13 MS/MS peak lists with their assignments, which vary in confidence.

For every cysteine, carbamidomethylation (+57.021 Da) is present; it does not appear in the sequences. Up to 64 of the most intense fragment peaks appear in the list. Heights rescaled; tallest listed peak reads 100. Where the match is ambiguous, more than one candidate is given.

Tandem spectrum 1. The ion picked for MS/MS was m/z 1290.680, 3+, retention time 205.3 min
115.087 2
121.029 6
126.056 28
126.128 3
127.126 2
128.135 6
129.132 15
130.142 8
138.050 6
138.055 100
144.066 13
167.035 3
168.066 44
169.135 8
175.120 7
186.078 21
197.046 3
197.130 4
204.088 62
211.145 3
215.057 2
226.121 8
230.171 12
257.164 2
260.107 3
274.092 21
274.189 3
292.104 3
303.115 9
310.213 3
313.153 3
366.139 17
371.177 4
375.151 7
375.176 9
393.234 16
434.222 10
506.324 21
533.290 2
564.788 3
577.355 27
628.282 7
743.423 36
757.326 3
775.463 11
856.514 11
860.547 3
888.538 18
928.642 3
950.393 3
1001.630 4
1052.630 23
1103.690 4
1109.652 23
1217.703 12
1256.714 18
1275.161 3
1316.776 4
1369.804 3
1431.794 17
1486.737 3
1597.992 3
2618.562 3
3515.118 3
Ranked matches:
1. TRYIAPTILTDVDPQSPVM(+15.99)QEEIFGPVLPIVCVR	90%
PTMs: oxidation on M19
Intensity explained: 19%
Source protein: Aldehyde dehydrogenase, dimeric NADP-preferring (ALDH3A1, P30838)
Position in protein: 313-346
Ions assigned: y1 at 175.120, y2-NH3 at 257.164, y2 at 274.189, y3 at 434.222, y4 at 533.290, y6 at 743.423, y7 at 856.514, y9 at 1052.630, y10 at 1109.652, y11 at 1256.714, y12 at 1369.804

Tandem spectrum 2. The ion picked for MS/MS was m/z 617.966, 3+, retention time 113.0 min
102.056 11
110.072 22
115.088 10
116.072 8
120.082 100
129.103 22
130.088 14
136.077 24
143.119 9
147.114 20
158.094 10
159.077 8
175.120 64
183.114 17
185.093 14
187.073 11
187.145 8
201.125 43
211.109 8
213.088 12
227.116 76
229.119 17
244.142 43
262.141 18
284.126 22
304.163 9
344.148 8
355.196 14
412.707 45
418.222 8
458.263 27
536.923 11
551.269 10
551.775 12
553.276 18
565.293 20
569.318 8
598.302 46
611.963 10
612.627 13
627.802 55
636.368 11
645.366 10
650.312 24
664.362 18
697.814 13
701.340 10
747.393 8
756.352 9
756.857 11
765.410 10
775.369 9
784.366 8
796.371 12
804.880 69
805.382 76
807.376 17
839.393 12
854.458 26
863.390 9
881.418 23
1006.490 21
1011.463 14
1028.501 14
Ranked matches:
1. SRPPDRDFPADFFER	99%
PTMs: none
Intensity explained: 65%
Source protein: Serine hydrolase BPHL (BPHL, Q86WA6)
Position in protein: 102-116
Ions assigned: imm E at 102.056, imm F at 120.082, y1-NH3 at 158.094, int AD-CO at 159.077, y1 at 175.120, int PD-CO at 185.093, int AD at 187.073, int PD at 213.088, b2-NH3 at 227.116, b2 at 244.142, int PAD at 284.126, y2 at 304.163, b6^2 at 355.196, b7^2 at 412.707, y13^3 at 536.923, b5 at 553.276, y4 at 598.302, precursor-H2O^3 at 611.963, b11^2 at 627.802, y10^2 at 650.312, b12^2 at 701.340, y12^2 at 756.352, y12^2 isotope at 756.857, y6 at 784.366, y13-NH3^2 at 796.371, y13^2 at 804.880, y13^2 isotope at 805.382, b7-NH3 at 807.376, b14^2 at 839.393, y7 at 881.418, y8-NH3 at 1011.463, y8 at 1028.501

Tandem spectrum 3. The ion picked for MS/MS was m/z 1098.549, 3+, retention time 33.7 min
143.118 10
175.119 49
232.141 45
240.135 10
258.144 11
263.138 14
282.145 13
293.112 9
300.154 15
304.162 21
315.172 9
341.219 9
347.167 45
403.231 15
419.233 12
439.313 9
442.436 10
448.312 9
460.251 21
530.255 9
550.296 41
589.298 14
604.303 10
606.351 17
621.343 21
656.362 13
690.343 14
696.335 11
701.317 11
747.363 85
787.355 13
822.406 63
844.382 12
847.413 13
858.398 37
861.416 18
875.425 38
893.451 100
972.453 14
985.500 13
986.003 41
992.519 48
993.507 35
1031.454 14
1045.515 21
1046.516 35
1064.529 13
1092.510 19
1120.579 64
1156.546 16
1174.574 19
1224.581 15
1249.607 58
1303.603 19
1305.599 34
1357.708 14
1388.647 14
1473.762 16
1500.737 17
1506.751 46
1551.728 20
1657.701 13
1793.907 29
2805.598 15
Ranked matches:
1. RMKETQ(+0.98)KSIYYITGESKEQVANSAFVER	40%
2. R(+0.98)MKETQKSIYYITGESKEQVANSAFVER	30%
3. RMKETQKSIYYITGESKEQVANSAFVER with an M+1 precursor	20%
Source protein: Heat shock protein HSP 90-beta (HSP90AB1, P08238)
Position in protein: 475-502
Ions assigned (top candidate): y1 at 175.119, y2 at 304.162, y3 at 403.231, y4 at 550.296, y5-NH3 at 604.303, y5 at 621.343, y7 at 822.406, y8-H2O at 875.425, y8 at 893.451, y9 at 992.519, y27^3 at 1046.516, y10 at 1120.579, y11 at 1249.607

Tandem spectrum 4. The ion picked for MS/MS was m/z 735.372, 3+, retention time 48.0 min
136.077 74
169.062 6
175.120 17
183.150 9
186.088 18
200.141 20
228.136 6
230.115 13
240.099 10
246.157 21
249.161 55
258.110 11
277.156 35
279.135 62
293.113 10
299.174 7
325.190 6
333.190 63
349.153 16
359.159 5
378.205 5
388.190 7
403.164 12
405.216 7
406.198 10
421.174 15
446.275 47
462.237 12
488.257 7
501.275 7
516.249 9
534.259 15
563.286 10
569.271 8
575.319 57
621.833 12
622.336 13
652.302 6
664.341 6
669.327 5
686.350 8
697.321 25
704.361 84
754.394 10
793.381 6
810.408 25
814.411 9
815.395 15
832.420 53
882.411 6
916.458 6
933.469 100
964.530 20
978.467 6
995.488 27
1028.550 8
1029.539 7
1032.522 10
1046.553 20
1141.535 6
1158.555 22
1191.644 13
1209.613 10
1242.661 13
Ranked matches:
1. LYEQYIGQYLTQEELSAR	99%
PTMs: none
Intensity explained: 80%
Source protein: Coiled-coil domain-containing protein 97 (CCDC97, Q96F63)
Position in protein: 184-201
Ions assigned: imm Y at 136.077, y1 at 175.120, int GQ at 186.088, int TQ at 230.115, int EQ-H2O at 240.099, y2 at 246.157, a2 at 249.161, int EQ at 258.110, b2 at 277.156, int YE at 293.113, int IGQ at 299.174, y3 at 333.190, int GQY at 349.153, int TQE at 359.159, a3 at 378.205, b3-H2O at 388.190, int YEQ-H2O at 403.164, int QYI at 405.216, b3 at 406.198, int YEQ at 421.174, y4 at 446.275, int QYIG at 462.237, b4-H2O at 516.249, b4 at 534.259, y5 at 575.319, a5 at 669.327, y6-H2O at 686.350, b5 at 697.321, y6 at 704.361, y13^2 at 754.394, b6-NH3 at 793.381, b6 at 810.408, y7-H2O at 814.411, y7-NH3 at 815.395, y7 at 832.420, y8 at 933.469, b8-NH3 at 978.467, b8 at 995.488, y9-H2O at 1028.550, y9 at 1046.553, b9-NH3 at 1141.535, b9 at 1158.555, y10 at 1209.613

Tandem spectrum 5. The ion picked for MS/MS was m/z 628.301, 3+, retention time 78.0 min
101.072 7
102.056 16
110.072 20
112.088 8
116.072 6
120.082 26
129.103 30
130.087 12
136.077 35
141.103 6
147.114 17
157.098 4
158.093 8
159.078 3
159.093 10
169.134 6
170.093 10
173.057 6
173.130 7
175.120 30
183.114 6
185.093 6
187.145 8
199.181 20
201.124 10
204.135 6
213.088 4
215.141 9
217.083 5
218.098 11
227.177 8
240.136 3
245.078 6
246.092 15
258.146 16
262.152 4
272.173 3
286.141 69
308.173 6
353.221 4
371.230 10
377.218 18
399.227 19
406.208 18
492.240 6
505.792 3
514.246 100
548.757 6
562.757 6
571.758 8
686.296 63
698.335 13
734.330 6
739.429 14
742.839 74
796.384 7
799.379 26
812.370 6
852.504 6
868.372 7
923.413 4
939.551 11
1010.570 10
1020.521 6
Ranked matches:
1. GDIIIDGGN(+0.98)SEYRDTTR	99%
PTMs: deamidation on N9
Intensity explained: 62%
Source protein: 6-phosphogluconate dehydrogenase, decarboxylating (PGD, P52209)
Position in protein: 95-111
Ions assigned: imm E at 102.056, imm R-NH3 at 112.088, imm Y at 136.077, y1-NH3 at 158.093, b2 at 173.057, y1 at 175.120, int II-CO at 199.181, int SE at 217.083, int II at 227.177, a3 at 258.146, b3 at 286.141, a4 at 371.230, y3 at 377.218, b4 at 399.227, y6^2 at 406.208, y4 at 492.240, y8^2 at 514.246, y9-H2O^2 at 562.757, y9^2 at 571.758, y12^2 at 686.296, y13-NH3^2 at 734.330, y13^2 at 742.839, y14^2 at 799.379

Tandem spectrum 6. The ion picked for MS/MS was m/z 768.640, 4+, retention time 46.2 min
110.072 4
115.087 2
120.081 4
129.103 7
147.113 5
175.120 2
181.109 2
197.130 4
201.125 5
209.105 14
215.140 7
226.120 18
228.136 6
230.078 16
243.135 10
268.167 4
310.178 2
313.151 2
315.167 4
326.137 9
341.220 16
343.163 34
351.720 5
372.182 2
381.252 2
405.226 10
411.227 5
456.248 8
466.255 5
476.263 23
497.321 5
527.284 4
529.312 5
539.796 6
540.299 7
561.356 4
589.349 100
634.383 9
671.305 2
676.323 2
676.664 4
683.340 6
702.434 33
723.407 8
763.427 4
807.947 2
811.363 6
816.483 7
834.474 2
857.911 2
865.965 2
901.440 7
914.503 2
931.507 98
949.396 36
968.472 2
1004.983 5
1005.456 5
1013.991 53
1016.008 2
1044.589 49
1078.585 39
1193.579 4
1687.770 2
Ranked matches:
1. HAPVALLNDIPQSTEQYDPFAEHRPPK with an M+1 precursor	85%
2. HAPVALLNDIPQ(+0.98)STEQYDPFAEHRPPK	5%
PTMs: none
Intensity explained: 81%
Source protein: Splicing factor 3B subunit 1 (SF3B1, O75533)
Position in protein: 85-111
Ions assigned (top candidate): imm H at 110.072, imm F at 120.081, y1-H2O at 129.103, y1 at 147.113, a2 at 181.109, int PV at 197.130, b2 at 209.105, int PQ at 226.120, int LN at 228.136, int ND at 230.078, int APV at 268.167, int PQS at 313.151, y3 at 341.220, int LND at 343.163, b7^2 at 351.720, int PVAL at 381.252, b4 at 405.226, int LLND at 456.248, b9^2 at 466.255, b5 at 476.263, y4 at 497.321, y9^2 at 539.796, y9^2 isotope at 540.299, a6 at 561.356, b6 at 589.349, y5 at 634.383, int PQSTEQ at 671.305, y17^3 at 676.323, b7 at 702.434, y6 at 763.427, b8 at 816.483, y14^2 at 857.911, y15^2 at 901.440, b9 at 931.507, y17-H2O^2 at 1004.983, y17^2 at 1013.991, b10 at 1044.589, y9 at 1078.585

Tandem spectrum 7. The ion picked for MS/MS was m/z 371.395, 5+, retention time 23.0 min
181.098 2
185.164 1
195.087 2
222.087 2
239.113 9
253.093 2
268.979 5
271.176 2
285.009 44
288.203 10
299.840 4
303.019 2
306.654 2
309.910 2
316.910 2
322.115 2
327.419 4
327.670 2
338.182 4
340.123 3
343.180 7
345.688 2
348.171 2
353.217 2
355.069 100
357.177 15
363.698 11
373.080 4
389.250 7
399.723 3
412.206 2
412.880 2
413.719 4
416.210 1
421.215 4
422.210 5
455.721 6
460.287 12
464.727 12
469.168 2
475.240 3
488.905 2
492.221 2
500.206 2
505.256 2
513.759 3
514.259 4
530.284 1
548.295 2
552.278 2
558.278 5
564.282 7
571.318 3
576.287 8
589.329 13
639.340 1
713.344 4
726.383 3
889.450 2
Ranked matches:
1. THVTHHLVSDHEATLR	99%
PTMs: none
Intensity explained: 47%
Ions assigned: b2 at 239.113, int DH at 253.093, y2-NH3 at 271.176, y2 at 288.203, int SDH-H2O at 322.115, b3 at 338.182, int SDH at 340.123, y9^3 at 343.180, b6-H2O^2 at 348.171, b6^2 at 357.177, y6^2 at 363.698, y3 at 389.250, y7-H2O^2 at 412.206, b7^2 at 413.719, y7^2 at 421.215, b11^3 at 422.210, y8-H2O^2 at 455.721, y4 at 460.287, y8^2 at 464.727, int SDHE at 469.168, int HVTH at 475.240, b13^3 at 488.905, y9-H2O^2 at 505.256, y9^2 at 514.259, a5 at 548.295, b5-H2O at 558.278, b10^2 at 564.282, y5-H2O at 571.318, b5 at 576.287, y5 at 589.329, b6 at 713.344, y6 at 726.383

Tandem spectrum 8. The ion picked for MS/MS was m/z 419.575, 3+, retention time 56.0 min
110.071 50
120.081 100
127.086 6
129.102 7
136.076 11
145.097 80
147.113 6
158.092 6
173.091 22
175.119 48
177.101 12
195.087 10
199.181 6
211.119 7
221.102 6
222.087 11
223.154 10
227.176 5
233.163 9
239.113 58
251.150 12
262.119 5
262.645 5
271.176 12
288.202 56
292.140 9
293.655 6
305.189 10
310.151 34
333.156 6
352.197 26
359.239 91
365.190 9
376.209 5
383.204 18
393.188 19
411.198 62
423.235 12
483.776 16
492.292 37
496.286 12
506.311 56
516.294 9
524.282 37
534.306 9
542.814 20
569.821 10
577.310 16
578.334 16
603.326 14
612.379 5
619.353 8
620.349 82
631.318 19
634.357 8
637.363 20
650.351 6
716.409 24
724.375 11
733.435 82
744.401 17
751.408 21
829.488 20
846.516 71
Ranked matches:
1. TATHILNFALR	99%
PTMs: none
Intensity explained: 88%
Source protein: Alanine--tRNA ligase, cytoplasmic (AARS1, P49588)
Position in protein: 606-616
Ions assigned: imm H at 110.071, imm F at 120.081, a2 at 145.097, y1-NH3 at 158.092, b2 at 173.091, y1 at 175.119, int IL-CO at 199.181, int TH-CO at 211.119, int TH-H2O at 221.102, int HI-CO at 223.154, int IL at 227.176, int TH at 239.113, int HI at 251.150, int NF at 262.119, b5^2 at 262.645, y2-NH3 at 271.176, y2 at 288.202, int ATH-H2O at 292.140, int ATH at 310.151, int NFA at 333.156, int THI at 352.197, y3 at 359.239, b7^2 at 376.209, a4 at 383.204, b4-H2O at 393.188, b4 at 411.198, int ATHI at 423.235, y8-NH3^2 at 483.776, y8^2 at 492.292, a5 at 496.286, y4 at 506.311, b5 at 524.282, y9-NH3^2 at 534.306, y9^2 at 542.814, y10-NH3^2 at 569.821, y10^2 at 578.334, y5-NH3 at 603.326, b6-H2O at 619.353, y5 at 620.349, b6 at 637.363, y6-NH3 at 716.409, y6 at 733.435, b7 at 751.408, y7-NH3 at 829.488, y7 at 846.516

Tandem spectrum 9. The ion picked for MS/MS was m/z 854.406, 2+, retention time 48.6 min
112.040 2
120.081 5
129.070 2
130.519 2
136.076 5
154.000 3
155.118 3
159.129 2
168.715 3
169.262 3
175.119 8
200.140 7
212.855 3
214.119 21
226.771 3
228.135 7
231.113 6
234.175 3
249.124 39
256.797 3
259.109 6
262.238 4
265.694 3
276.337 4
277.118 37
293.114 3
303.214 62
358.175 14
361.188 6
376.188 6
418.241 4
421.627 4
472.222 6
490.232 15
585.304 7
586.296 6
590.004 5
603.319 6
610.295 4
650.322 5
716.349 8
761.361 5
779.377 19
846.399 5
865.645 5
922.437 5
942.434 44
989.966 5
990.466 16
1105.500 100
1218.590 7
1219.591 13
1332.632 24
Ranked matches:
1. EFVNIYYETMDKR	99%
PTMs: none
Intensity explained: 81%
Source protein: NTF2-related export protein 2 (NXT2, Q9NPJ8)
Position in protein: 20-32
Ions assigned: imm F at 120.081, imm Y at 136.076, y1 at 175.119, int NI-CO at 200.140, int VN at 214.119, int NI at 228.135, a2 at 249.124, b2-H2O at 259.109, b2 at 277.118, int YE at 293.114, y2 at 303.214, b3-H2O at 358.175, int FVN at 361.188, b3 at 376.188, y3 at 418.241, b4-H2O at 472.222, b4 at 490.232, b5-H2O at 585.304, b5-NH3 at 586.296, b5 at 603.319, y5 at 650.322, y11^2 at 716.349, y6-H2O at 761.361, y6 at 779.377, y7 at 942.434, y8 at 1105.500, y9 at 1218.590, y10 at 1332.632

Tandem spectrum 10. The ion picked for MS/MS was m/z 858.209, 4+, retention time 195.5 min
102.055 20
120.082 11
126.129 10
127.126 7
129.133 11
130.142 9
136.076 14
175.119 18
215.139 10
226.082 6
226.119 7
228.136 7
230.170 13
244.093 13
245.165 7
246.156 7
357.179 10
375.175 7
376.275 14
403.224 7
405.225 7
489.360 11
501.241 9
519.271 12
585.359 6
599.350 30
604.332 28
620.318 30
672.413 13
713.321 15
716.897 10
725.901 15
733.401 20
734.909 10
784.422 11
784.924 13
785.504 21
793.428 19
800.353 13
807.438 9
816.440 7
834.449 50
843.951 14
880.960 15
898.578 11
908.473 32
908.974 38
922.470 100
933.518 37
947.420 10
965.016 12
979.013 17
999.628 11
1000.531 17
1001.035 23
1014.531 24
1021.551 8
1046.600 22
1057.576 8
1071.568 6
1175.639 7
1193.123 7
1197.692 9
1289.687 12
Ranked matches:
1. NTFRPEVHLLPPPSEELALNELVTLTCLAR	99%
PTMs: only the fixed ones
Intensity explained: 52%
Ions assigned: imm E at 102.055, imm F at 120.082, y1 at 175.119, int TL at 215.139, int NE-H2O at 226.082, int LN at 228.136, int NE at 244.093, y2 at 246.156, int LNE at 357.179, b10^3 at 403.224, int TFR at 405.225, b4 at 519.271, b10^2 at 604.332, y5 at 620.318, y6 at 733.401, b14-H2O^2 at 784.422, b14-H2O^2 isotope at 784.924, b14^2 at 793.428, y7-H2O at 816.440, y7 at 834.449, b16^2 at 922.470, y8 at 933.518, b17^2 at 979.013, b18^2 at 1014.531, y9 at 1046.600, y10 at 1175.639, y11 at 1289.687

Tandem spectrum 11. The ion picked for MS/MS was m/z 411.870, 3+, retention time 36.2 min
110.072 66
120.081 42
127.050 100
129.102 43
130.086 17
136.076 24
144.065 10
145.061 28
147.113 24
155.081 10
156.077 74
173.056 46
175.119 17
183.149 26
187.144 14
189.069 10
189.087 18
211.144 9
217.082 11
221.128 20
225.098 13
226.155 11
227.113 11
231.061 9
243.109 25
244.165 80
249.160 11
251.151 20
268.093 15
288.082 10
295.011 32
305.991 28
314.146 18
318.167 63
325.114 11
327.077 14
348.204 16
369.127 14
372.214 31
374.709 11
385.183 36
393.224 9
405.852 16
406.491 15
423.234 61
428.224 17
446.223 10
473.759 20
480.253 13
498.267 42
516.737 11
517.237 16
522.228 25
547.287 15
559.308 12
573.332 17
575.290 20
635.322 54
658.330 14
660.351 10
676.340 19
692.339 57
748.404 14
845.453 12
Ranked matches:
1. GDDTPLHLAASH	90%
PTMs: none
Intensity explained: 39%
Source protein: Scaffold protein ILK (ILK, Q13418)
Position in protein: 66-77
Ions assigned: imm H at 110.072, a2 at 145.061, y1 at 156.077, b2 at 173.056, y2-H2O at 225.098, y2 at 243.109, b3 at 288.082, y3 at 314.146, y6^2 at 318.167, int PLH at 348.204, y7^2 at 374.709, y4 at 385.183, int HLAA at 393.224, y8^2 at 423.234, y9^2 at 473.759, y5-H2O at 480.253, y5 at 498.267, y6 at 635.322, y7 at 748.404

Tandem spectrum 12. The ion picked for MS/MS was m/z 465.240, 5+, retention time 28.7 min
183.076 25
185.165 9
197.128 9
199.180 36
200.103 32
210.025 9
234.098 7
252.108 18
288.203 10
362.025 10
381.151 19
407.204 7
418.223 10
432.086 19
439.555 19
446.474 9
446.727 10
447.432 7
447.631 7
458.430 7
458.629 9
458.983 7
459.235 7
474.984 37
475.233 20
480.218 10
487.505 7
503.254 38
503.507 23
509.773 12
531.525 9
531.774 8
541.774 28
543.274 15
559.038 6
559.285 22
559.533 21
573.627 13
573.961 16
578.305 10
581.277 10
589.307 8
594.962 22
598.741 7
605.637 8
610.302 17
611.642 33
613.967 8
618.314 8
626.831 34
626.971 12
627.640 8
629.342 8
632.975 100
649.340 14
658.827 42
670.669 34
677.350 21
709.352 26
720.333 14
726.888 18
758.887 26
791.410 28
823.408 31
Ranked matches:
1. AQIIGGHEVTPHSRPYM(+15.99)ASVR	99%
PTMs: oxidation on M17
Intensity explained: 51%
Source protein: Serine protease 57 (PRSS57, Q6UWY2)
Position in protein: 32-52
Ions assigned: b2-NH3 at 183.076, b2 at 200.103, int GGH at 252.108, int GGHE at 381.151, y10^3 at 407.204, y11^3 at 439.555, y9-CH4SO^2 at 509.773, y9^2 at 541.774, y10-CH4SO^2 at 578.305, y15^3 at 594.962, y10^2 at 610.302, y16^3 at 613.967, y11-CH4SO^2 at 626.831, y17^3 at 632.975, y11^2 at 658.827, y18^3 at 670.669, y12-CH4SO^2 at 677.350, y12^2 at 709.352, y13-CH4SO^2 at 726.888, y13^2 at 758.887, y14-CH4SO^2 at 791.410, y14^2 at 823.408

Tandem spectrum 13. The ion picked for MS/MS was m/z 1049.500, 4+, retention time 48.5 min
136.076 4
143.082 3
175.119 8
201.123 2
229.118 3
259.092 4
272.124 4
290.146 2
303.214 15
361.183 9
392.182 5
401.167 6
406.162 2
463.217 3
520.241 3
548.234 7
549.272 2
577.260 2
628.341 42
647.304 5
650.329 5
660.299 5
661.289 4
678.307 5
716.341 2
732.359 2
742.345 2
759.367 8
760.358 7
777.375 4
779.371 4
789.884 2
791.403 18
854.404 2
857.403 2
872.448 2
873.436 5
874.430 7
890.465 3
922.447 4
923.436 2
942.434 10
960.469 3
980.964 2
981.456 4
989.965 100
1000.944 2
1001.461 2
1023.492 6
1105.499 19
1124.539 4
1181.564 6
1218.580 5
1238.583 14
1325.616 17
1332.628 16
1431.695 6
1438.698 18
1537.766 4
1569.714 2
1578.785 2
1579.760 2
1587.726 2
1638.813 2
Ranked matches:
1. (+42.01)-ETTFNSIMKCDVDIRKDLYANTVLSGGTTMYPGIADR	90%
PTMs: acetylation on the N-terminus
Intensity explained: 35%
Ions assigned: imm Y at 136.076, y1 at 175.119, y2 at 290.146, y3 at 361.183, int DLY at 392.182, int DLYA at 463.217, y6 at 628.341, y7 at 791.403, y8 at 922.447, y9 at 1023.492, y10 at 1124.539, y11 at 1181.564, y12 at 1238.583, y13 at 1325.616, y14 at 1438.698, y15 at 1537.766, y16 at 1638.813

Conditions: Organism of origin: Homo sapiens. Spectra were acquired by HCD fragmentation.